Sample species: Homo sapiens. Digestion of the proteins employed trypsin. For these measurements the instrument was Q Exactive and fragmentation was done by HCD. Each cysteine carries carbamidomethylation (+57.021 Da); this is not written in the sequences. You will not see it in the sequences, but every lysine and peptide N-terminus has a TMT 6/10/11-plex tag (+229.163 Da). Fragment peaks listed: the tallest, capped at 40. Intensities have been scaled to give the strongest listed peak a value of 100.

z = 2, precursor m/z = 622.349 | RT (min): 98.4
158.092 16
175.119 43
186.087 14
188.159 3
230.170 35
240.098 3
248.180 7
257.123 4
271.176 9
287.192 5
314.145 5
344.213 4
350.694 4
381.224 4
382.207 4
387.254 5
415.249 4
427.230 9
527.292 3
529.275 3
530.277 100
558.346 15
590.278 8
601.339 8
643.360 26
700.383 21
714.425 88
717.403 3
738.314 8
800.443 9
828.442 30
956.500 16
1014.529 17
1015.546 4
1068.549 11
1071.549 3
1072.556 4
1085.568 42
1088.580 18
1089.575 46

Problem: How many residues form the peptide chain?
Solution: Its length is 10 residues.

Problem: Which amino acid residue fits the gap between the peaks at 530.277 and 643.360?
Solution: The difference is 113.083, which corresponds to leucine or isoleucine (L/I), residue mass 113.084.

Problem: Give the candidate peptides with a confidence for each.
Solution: GGADIGQQIR
Confidence: near certain
Alternative assignments: -

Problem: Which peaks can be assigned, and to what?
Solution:
158.092 y1-NH3
175.119 y1
186.087 int GQ
230.170 intact tag
257.123 int QQ
271.176 y2-NH3
287.192 b1
314.145 int GQQ
344.213 b2
387.254 a3
415.249 b3
427.230 int IGQQ
527.292 y4-NH3
530.277 b4
601.339 y5
643.360 b5
700.383 b6
714.425 y6
800.443 a7
828.442 b7
956.500 b8